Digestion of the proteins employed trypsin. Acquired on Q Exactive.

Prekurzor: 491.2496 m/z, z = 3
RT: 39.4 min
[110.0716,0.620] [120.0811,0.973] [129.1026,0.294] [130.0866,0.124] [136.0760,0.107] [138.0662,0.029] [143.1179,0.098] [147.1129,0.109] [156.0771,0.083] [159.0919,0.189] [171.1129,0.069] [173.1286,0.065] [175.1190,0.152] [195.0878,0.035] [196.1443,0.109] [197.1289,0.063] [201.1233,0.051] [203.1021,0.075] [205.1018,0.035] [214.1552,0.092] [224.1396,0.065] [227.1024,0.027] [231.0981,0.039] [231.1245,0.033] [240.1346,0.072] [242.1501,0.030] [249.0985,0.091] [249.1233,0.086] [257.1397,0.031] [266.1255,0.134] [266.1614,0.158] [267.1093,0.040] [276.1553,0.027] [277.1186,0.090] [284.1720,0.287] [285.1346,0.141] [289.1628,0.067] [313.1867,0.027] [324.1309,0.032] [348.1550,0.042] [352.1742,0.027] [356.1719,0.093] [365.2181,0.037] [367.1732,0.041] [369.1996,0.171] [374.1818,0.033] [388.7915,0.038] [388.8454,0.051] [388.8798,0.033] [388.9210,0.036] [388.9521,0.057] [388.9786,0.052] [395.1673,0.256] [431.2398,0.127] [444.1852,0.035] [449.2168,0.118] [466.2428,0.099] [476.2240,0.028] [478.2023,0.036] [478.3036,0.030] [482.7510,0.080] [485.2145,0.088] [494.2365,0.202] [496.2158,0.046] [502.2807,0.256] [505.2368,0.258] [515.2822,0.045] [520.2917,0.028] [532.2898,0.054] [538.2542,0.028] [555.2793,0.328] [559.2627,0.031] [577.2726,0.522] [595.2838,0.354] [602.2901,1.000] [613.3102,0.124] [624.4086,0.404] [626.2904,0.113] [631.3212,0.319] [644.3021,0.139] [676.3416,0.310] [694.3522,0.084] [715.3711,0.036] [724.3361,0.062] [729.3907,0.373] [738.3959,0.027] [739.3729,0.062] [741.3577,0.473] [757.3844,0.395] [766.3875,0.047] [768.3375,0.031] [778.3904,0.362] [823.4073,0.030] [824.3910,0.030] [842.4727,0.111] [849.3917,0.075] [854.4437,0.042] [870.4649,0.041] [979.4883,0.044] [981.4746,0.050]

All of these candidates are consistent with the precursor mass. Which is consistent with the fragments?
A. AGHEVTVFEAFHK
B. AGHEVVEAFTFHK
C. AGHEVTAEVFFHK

A = AGHEVTVFEAFHK.

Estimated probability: 0.99
Matched peaks: 110.0716 imm H; 120.0811 imm F; 129.1026 y1-H2O+; 130.0866 y1-NH3+; 147.1129 y1+; 266.1255 b3+; 266.1614 y2-H2O+; 284.1720 y2+; 324.1309 int. GHE; 348.1550 int. FEA; 356.1719 int. AFH; 367.1732 a4+; 395.1673 b4+; 431.2398 y3+; 466.2428 a5+; 476.2240 b5-H2O+; 485.2145 int. EAFH; 494.2365 b5+; 502.2807 y4+; 577.2726 b6-H2O+; 595.2838 b6+; 613.3102 y5-H2O+; 631.3212 y5+; 676.3416 b7-H2O+; 694.3522 b7+; 778.3904 y6+; 823.4073 b8-H2O+